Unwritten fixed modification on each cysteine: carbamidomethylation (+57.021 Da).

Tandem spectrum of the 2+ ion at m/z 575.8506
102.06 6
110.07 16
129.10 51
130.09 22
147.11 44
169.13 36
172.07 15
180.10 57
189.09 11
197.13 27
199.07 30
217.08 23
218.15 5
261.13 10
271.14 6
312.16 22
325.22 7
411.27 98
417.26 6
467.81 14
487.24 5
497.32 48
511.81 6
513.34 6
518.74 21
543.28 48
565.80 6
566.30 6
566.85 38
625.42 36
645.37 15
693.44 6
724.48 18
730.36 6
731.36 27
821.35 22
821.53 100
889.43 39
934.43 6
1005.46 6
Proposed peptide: ESLPVKPRPK (almost certain)
Modified residues: none
Elemental formula: C52H91N15O14
Calculated mass: 1149.6870 Da
Matched intensity: 65%
Cleavages seen: 6 of 9
Source protein: SH2 domain-containing protein 4A (SH2D4A, Q9H788)
Protein positions: 50-59
Observed mass: 1149.687 Da
Interpreted peaks:
- 102.06: a1
- 129.10: y1-H2O
- 130.09: y1-NH3
- 147.11: y1
- 169.13: int(PV-CO)
- 189.09: a2
- 197.13: int(PV)
- 199.07: b2-H2O
- 217.08: b2
- 312.16: b3-H2O
- 325.22: int(PVK)
- 411.27: y7++
- 467.81: y8++
- 497.32: y4
- 566.85: parent-H2O++
- 625.42: y5
- 724.48: y6
- 821.53: y7

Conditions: Source species: Homo sapiens. Sample conditions: material: cells; extract: HLA class I bound peptides (immunoprecipitation); fraction: SCX fraction 2. Fragmentation mode: HCD.